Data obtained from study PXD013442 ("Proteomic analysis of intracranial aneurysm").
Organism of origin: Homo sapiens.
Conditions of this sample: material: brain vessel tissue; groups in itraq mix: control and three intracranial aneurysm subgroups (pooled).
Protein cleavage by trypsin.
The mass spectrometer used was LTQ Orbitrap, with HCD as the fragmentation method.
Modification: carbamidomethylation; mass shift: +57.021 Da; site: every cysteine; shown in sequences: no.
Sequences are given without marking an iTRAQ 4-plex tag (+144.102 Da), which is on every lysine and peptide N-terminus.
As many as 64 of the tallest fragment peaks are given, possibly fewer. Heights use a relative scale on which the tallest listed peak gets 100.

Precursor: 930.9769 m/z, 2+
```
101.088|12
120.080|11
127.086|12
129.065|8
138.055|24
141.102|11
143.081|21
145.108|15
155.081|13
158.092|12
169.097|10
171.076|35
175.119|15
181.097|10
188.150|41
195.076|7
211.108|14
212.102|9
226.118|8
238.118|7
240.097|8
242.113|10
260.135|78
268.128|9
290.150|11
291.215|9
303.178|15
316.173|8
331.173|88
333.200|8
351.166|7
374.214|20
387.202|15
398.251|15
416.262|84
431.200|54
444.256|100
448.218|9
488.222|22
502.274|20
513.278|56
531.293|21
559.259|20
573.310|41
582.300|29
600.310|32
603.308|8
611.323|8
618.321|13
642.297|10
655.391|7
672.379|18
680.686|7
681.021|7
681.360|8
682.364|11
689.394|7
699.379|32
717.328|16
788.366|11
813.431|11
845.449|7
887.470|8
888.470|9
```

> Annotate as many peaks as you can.
175.119 -> y1 +R | 374.214 -> y3 +QA | 502.274 -> y4 +Q | 573.310 -> y5 +A | 672.379 -> y6 +V | 887.470 -> y8 +SQ | 260.135 -> b1 +D | 331.173 -> b2 +A | 444.256 -> b3 +L | 531.293 -> b4 +S | 618.321 -> b5 +S | 845.449 -> b7 +VQ | 158.092 -> y1-NH3 | 513.278 -> b4-H2O | 600.310 -> b5-H2O | 699.379 -> b6-H2O | 303.178 -> a2 | 416.262 -> a3 | 145.108 -> intact tag

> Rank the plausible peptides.
  DALSSVQESQVAQQAR (almost certain, 99%)

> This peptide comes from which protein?
Apolipoprotein C-III (APOC3, P02656), residues 45 to 60.

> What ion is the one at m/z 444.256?
The peak at m/z 444.256 is b3: the first 3 residues (DAL), charge 1+.

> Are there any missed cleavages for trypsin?
None were missed.

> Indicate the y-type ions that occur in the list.
y1, y3, y4, y5, y6 and y8.